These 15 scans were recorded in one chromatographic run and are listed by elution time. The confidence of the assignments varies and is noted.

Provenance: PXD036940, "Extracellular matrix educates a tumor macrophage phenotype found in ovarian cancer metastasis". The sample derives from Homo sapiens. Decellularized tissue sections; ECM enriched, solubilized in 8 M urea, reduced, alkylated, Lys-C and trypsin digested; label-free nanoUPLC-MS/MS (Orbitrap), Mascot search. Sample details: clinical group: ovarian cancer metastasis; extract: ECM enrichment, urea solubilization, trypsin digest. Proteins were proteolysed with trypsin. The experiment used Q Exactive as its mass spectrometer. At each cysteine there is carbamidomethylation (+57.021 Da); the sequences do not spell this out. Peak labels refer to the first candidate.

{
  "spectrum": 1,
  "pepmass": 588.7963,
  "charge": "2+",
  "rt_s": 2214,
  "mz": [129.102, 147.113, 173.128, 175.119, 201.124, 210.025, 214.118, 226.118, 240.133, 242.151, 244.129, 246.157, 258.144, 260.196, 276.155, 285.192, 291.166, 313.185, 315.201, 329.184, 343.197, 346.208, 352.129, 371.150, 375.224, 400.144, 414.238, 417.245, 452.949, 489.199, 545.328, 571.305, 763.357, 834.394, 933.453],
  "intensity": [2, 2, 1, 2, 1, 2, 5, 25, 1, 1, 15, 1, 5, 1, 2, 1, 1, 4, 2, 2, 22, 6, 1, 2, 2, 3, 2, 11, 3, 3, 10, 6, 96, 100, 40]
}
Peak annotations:
ion	m/z
y1	147.113
y3	346.208
y4	417.245
y8	763.357
y9	834.394
y10	933.453
b2	244.129
b3	343.197
b4	414.238
y1-18	129.102
y2-17	258.144
y3-17	329.184
b2-18	226.118
a3	315.201
Likeliest peptide: (+43.01)-TVVAGSSDAAQK 0.85
Elemental formula: C47H81N15O20; Bonds covered: 6 of 11; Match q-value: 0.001; Order not fixed by the main ion series: T1-V2, G5-D8, A10-Q11

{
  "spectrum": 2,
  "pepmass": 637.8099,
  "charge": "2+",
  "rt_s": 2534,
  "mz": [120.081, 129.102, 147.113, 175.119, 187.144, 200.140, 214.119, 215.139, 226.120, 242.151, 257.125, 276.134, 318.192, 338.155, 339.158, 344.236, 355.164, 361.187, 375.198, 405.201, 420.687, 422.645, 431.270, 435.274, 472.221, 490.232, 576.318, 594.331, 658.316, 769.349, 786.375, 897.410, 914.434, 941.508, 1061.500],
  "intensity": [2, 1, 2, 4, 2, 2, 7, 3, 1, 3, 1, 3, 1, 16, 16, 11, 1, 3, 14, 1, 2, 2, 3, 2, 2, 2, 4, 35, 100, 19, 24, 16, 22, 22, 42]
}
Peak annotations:
ion	m/z
y1	175.119
y3	375.198
y6	658.316
y7	786.375
y8	914.434
y9	1061.500
b2	214.119
b3	361.187
y7-17	769.349
y8-17	897.410
b4-17	472.221
QP internal	226.120
QQ internal	257.125
FQ internal	276.134
PADA internal	355.164
immonium F	120.081
Likeliest peptide: VNFQQPADAER 0.99
Elemental formula: C54H83N17O19; Bonds covered: 6 of 10; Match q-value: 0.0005; Order not fixed by the main ion series: V1-N2, P6-D8, A9-E10

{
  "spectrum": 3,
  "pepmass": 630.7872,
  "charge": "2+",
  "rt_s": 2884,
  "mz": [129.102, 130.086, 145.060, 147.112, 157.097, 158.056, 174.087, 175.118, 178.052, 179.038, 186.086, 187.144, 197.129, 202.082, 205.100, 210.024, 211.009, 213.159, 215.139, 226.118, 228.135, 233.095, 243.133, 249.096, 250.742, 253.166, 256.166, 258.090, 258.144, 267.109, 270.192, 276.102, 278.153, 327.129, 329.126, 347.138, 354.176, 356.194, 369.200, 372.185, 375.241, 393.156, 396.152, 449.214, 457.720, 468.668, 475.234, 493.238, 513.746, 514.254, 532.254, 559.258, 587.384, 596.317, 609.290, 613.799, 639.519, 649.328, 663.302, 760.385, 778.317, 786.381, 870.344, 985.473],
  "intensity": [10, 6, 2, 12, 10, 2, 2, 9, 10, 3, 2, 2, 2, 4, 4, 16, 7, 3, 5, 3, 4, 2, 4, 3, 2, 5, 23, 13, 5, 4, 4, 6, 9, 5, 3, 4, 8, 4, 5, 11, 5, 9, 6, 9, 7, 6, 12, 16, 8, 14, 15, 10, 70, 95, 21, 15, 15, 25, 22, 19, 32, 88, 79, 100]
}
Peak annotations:
ion	m/z
y1	147.112
y2	278.153
y5	649.328
y6	786.381
y7(2+)	457.720
y8	985.473
y8(2+)	493.238
b1	145.060
b2	276.102
b3	347.138
b7	870.344
y1-18	129.102
y1-17	130.086
y7-17(2+)	449.214
b2-18	258.090
b3-18	329.126
EL-28 internal	215.139
EL internal	243.133
HE-18 internal	249.096
HE internal	267.109
HEE internal	396.152
Likeliest peptide: (+43.01)-TMAQHEELMK 0.85
Elemental formula: C51H85N15O18S2; Bonds covered: 8 of 9; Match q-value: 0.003; Order not fixed by the main ion series: none

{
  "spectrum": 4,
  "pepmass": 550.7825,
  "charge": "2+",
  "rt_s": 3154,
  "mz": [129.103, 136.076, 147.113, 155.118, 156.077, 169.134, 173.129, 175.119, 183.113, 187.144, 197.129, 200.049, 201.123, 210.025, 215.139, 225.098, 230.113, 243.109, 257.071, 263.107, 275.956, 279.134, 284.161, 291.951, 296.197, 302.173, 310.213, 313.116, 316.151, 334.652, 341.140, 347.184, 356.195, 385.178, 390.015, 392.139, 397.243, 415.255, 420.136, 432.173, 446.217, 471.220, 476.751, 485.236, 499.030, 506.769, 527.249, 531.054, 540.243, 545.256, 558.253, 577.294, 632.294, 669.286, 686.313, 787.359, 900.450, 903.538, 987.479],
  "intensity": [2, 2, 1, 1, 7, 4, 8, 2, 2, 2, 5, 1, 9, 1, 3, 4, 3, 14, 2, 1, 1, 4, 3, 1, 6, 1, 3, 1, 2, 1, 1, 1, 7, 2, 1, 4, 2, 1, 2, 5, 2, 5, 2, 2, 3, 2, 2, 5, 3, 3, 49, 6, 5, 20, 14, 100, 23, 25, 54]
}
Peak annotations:
ion	m/z
y1	156.077
y2	243.109
y3	356.195
y4	471.220
y5	558.253
y6	686.313
y7	787.359
y8	900.450
y9	987.479
b2	201.123
b4	415.255
y2-18	225.098
y5-18	540.243
y6-17	669.286
y6-18(2+)	334.652
y7-18(2+)	385.178
y9-18(2+)	485.236
b2-18	183.113
b3-18	296.197
b4-18	397.243
a2	173.129
LT-28 internal	187.144
LT-18 internal	197.129
LT internal	215.139
TQ internal	230.113
SLT-18 internal	284.161
SLT internal	302.173
SDI internal	316.151
TQSD internal	432.173
Likeliest peptide: LSLTQSDISH 0.99
Elemental formula: C46H77N13O18; Bonds covered: 9 of 9; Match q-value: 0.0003; Order not fixed by the main ion series: none

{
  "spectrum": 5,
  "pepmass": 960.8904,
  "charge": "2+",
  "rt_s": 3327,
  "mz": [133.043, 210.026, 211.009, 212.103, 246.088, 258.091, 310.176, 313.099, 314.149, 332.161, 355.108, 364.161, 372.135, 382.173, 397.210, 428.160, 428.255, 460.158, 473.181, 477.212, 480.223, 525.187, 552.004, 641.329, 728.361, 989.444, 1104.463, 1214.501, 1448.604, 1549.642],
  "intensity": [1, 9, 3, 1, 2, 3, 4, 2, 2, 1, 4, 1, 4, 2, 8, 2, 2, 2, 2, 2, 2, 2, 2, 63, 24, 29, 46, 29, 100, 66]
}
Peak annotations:
ion	m/z
y2	310.176
y3	397.210
y5	641.329
y6	728.361
y8	989.444
y9	1104.463
y12	1448.604
y13	1549.642
b2	212.103
b3	372.135
b4	473.181
y10-18	1214.501
b3-17	355.108
PC internal	258.091
SPF-18 internal	314.149
SPF internal	332.161
immonium C(cam)	133.043
Likeliest peptide: NPCTSEQN(+0.98)CTSPFSYK 0.95
Elemental formula: C79H117N21O31S2; Bonds covered: 9 of 15; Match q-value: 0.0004; Order not fixed by the main ion series: N1-P2, S5-Q7, C9-T10, P12-F13, Y15-K16

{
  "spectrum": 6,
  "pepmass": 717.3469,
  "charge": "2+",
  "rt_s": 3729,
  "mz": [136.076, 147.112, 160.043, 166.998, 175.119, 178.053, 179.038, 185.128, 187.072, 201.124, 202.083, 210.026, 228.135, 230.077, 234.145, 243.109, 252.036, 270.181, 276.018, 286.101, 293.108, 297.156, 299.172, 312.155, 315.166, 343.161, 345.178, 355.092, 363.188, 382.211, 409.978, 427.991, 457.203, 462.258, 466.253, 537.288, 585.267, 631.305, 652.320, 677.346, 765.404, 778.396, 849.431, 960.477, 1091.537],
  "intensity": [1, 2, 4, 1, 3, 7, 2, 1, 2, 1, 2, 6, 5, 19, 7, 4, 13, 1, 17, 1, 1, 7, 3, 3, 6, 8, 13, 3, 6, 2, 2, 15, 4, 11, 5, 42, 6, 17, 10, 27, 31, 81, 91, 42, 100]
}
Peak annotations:
ion	m/z
y1	147.112
y2	234.145
y3	363.188
y4	462.258
y6	677.346
y7	778.396
y8	849.431
y10	1091.537
b2	230.077
b3	343.161
b4	457.203
b5	585.267
y3-18	345.178
a2	202.083
a3	315.166
AL internal	185.128
LN internal	228.135
NQ internal	243.109
ALN internal	299.172
Likeliest peptide: (+43.01)-DALNQATSQVESK 0.85
Elemental formula: C57H96N18O25; Bonds covered: 10 of 12; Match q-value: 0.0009; Order not fixed by the main ion series: D1-A2, S8-Q9

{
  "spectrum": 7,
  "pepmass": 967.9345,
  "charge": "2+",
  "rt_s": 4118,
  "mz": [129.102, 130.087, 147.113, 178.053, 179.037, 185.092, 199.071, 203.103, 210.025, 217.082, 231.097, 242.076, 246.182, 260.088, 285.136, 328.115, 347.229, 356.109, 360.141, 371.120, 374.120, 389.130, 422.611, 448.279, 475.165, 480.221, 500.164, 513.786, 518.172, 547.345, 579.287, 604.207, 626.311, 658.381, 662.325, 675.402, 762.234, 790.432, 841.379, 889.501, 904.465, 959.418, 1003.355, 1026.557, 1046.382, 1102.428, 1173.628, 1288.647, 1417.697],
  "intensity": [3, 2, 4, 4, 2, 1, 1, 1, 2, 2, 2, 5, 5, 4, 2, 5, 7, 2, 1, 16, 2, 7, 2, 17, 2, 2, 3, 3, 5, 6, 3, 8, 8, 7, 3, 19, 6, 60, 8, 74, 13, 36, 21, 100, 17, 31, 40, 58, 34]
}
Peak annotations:
ion	m/z
y1	147.113
y2	246.182
y3	347.229
y4	448.279
y5	547.345
y6	675.402
y7	790.432
y8	889.501
y9	1026.557
y9(2+)	513.786
y10	1173.628
y11	1288.647
y12	1417.697
b2	260.088
b3	389.130
b4	518.172
b6	762.234
b8	1046.382
y1-18	129.102
y1-17	130.087
y6-17	658.381
b2-18	242.076
b3-18	371.120
b4-18	500.164
precursor-17(2+)	959.418
TT-18 internal	185.092
TT internal	203.103
TE internal	231.097
FH internal	285.136
EED-18 internal	356.109
TEE internal	360.141
EED internal	374.120
HVDQ internal	480.221
Likeliest peptide: (+43.01)-DTEEEDFHVDQVTTVK 0.85
Elemental formula: C81H123N21O34; Bonds covered: 14 of 15; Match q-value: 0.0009; Order not fixed by the main ion series: D1-T2

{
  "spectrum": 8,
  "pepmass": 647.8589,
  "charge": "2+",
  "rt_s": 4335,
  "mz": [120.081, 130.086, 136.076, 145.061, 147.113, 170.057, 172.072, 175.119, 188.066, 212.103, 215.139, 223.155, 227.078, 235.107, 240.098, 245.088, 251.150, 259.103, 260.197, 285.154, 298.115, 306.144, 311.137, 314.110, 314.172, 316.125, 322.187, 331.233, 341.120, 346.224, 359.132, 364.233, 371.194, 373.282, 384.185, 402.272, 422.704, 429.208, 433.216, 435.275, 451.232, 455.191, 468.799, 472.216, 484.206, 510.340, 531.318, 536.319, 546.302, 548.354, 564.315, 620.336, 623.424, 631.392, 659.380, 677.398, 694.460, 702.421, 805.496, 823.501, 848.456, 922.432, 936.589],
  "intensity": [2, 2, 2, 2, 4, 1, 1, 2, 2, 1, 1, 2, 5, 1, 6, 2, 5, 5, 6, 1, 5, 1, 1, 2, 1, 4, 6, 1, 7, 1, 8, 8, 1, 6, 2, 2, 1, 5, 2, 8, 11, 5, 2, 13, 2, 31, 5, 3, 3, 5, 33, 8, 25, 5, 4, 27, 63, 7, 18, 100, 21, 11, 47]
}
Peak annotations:
ion	m/z
y1	147.113
y2	260.197
y3	373.282
y4	510.340
y5	623.424
y6	694.460
y7	823.501
y8	936.589
y8(2+)	468.799
b2	188.066
b3	245.088
b4	359.132
b5	472.216
b9	922.432
y1-17	130.086
y7-18	805.496
b2-18	170.057
b3-18	227.078
b4-18	341.120
b5-17	455.191
SG internal	145.061
GN internal	172.072
IH-28 internal	223.155
IH internal	251.150
SGN internal	259.103
GNL internal	285.154
LEA internal	314.172
AIH internal	322.187
IHI internal	364.233
AIHI internal	435.275
EAIH internal	451.232
Likeliest peptide: (+43.01)-GSGNLEAIHIIK 0.85
Elemental formula: C56H95N17O18; Bonds covered: 10 of 11; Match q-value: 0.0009; Order not fixed by the main ion series: G1-S2

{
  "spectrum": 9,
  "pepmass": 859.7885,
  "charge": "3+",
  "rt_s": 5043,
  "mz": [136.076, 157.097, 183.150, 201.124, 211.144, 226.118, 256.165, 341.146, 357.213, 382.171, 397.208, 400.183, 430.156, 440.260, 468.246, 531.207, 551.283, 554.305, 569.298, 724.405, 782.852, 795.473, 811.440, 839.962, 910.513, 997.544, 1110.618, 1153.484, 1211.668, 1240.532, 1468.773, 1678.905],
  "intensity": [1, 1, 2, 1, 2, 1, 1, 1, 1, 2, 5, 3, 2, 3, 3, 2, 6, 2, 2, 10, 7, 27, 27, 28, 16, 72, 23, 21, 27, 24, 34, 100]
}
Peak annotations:
ion	m/z
y4	440.260
y5	554.305
y7	724.405
y8	811.440
y9	910.513
y10	997.544
y11	1110.618
y12	1211.668
y15	1468.773
y17	1678.905
y17(2+)	839.962
b2	157.097
b3	256.165
b4	357.213
IP-28 internal	183.150
VT internal	201.124
IP internal	211.144
PIAN(+0.98) internal	397.208
DEQG internal	430.156
PIAN(+0.98)A internal	468.246
Likeliest peptide: GVVTDEQGIPIAN(+0.98)ATISVSGINHGVK 0.90
Elemental formula: C111H185N31O39; Bonds covered: 13 of 25; Order not fixed by the main ion series: G1-V2, D5-I9, P10-I11, A12-A14, G20-I21, H23-K26

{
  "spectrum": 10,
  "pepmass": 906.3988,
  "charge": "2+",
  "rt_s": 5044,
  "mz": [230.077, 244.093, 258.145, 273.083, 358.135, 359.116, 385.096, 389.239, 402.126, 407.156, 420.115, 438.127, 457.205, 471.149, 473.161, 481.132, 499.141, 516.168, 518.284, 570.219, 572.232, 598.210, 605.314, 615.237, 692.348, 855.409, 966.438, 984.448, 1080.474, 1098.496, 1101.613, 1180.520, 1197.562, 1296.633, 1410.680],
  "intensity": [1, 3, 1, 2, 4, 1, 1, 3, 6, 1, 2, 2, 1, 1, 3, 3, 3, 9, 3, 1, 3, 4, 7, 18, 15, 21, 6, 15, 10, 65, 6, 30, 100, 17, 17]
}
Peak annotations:
ion	m/z
y3	389.239
y4	518.284
y5	605.314
y6	692.348
y7	855.409
y8	984.448
y9	1098.496
y10	1197.562
y11	1296.633
y12	1410.680
b2	273.083
b3	402.126
b4	516.168
b5	615.237
y2-18	258.145
y8-18	966.438
b3-17	385.096
b4-17	499.141
b5-17	598.210
NE internal	244.093
NEN internal	358.135
NEY internal	407.156
NENV internal	457.205
Likeliest peptide: (+43.01)-DNENVVNEYSSELEK 0.65

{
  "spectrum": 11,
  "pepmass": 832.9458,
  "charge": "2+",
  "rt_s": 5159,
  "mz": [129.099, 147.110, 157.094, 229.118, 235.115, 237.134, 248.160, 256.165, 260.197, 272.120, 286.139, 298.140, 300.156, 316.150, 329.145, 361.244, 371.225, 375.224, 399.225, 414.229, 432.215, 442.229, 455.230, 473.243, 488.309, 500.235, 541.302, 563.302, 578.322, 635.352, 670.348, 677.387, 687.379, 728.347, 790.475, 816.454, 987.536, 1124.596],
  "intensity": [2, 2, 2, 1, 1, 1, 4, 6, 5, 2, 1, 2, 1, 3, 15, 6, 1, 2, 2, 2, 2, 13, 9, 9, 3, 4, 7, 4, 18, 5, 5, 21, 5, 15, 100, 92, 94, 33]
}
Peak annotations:
ion	m/z
y2	260.197
y3	375.224
y4	488.309
y9	987.536
y10	1124.596
b3	329.145
b4	442.229
b5	541.302
EGI internal	300.156
EGIV internal	399.225
PTTAE internal	500.235
Likeliest peptide: (+43.01)-VEGIVHPTTAEIDLK 0.90
Elemental formula: C73H121N19O25; Bonds covered: 7 of 14; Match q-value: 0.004; Order not fixed by the main ion series: V1-G3, P7-E11, L14-K15

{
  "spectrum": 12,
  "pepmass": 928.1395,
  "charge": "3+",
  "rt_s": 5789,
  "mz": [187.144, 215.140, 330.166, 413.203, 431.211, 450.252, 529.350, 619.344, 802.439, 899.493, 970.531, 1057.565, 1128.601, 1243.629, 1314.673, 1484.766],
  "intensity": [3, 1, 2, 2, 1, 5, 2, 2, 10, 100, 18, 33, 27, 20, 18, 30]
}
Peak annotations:
ion	m/z
y4	529.350
y7	802.439
y8	899.493
y8(2+)	450.252
y9	970.531
y10	1057.565
y11	1128.601
y12	1243.629
y13	1314.673
y15	1484.766
b2	215.140
b4	431.211
b4-18	413.203
a2	187.144
LSE internal	330.166
Likeliest peptide: TLSELMSQTGHLGLAN(+0.98)ASAPSGEQLLR 0.90
Elemental formula: C117H196N34O42S; Bonds covered: 11 of 26; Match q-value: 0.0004; Order not fixed by the main ion series: T1-L2, S3-E4, L5-L12, G13-L14, S21-E23, Q24-R27

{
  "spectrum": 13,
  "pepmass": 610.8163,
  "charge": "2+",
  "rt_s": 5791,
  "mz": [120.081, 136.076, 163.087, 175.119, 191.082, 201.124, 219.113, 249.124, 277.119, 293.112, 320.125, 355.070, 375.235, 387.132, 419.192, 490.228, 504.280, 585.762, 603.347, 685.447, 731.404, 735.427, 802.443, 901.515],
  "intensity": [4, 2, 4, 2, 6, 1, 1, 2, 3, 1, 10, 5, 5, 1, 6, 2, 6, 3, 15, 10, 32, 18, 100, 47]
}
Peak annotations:
ion	m/z
y1	175.119
y3	375.235
y4	504.280
y5	603.347
y6	731.404
y7	802.443
y8	901.515
b1	191.082
b2	320.125
b3	419.192
b4	490.228
a1	163.087
SL internal	201.124
immonium F	120.081
Likeliest peptide: (+43.01)-FEVAQVESLR 0.85
Elemental formula: C53H85N15O18; Bonds covered: 8 of 9; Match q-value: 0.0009; Order not fixed by the main ion series: S8-L9

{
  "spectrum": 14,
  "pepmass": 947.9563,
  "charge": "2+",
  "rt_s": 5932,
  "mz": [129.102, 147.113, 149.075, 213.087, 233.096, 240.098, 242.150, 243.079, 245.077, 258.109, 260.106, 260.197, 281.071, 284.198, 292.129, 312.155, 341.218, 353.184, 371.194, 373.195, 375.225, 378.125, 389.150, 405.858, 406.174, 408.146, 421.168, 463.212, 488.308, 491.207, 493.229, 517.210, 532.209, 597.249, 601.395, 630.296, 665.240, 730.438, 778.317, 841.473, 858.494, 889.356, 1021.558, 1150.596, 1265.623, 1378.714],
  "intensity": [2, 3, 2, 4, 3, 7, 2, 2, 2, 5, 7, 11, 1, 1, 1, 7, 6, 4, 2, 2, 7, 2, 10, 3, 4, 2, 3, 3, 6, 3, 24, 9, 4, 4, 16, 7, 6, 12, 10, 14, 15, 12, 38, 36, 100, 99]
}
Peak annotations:
ion	m/z
y1	147.113
y2	260.197
y3	375.225
y4	488.308
y5	601.395
y6	730.438
y7	858.494
y8	1021.558
y9	1150.596
y10	1265.623
y11	1378.714
b2	260.106
b3	389.150
b4	517.210
b5	630.296
y1-18	129.102
y7-17	841.473
b2-17	243.079
QL internal	242.150
DE internal	245.077
QQ(+0.98) internal	258.109
YQ internal	292.129
Q(+0.98)QL internal	371.194
Likeliest peptide: MQQ(+0.98)QLDEYQELLDIK 0.95
Elemental formula: C82H131N19O30S; Bonds covered: 13 of 14; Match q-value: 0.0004; Order not fixed by the main ion series: M1-Q2

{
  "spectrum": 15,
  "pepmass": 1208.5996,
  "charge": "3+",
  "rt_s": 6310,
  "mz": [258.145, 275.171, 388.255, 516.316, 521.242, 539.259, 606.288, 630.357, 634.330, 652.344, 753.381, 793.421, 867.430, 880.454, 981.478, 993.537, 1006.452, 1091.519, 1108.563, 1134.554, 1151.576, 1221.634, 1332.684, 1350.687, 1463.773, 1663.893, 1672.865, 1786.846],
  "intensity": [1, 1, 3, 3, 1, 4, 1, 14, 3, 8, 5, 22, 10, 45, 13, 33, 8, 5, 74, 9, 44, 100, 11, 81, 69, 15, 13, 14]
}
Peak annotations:
ion	m/z
y2	275.171
y3	388.255
y4	516.316
y5	630.357
y6	793.421
y7	880.454
y8	993.537
y9	1108.563
y10	1221.634
y11	1350.687
y12	1463.773
y14	1663.893
b5	539.259
b6	652.344
b7	753.381
b8	867.430
b9	981.478
b11	1151.576
b17	1786.846
y2-17	258.145
y11-18	1332.684
b5-18	521.242
b6-18	634.330
b11-17	1134.554
Likeliest peptide: LSHNSLTNNGLASNTFN(+0.98)SSSLLELDLSYNQLQK 0.55; or LSHNSLTNNGLASN(+0.98)TFNSSSLLELDLSYNQLQK 0.30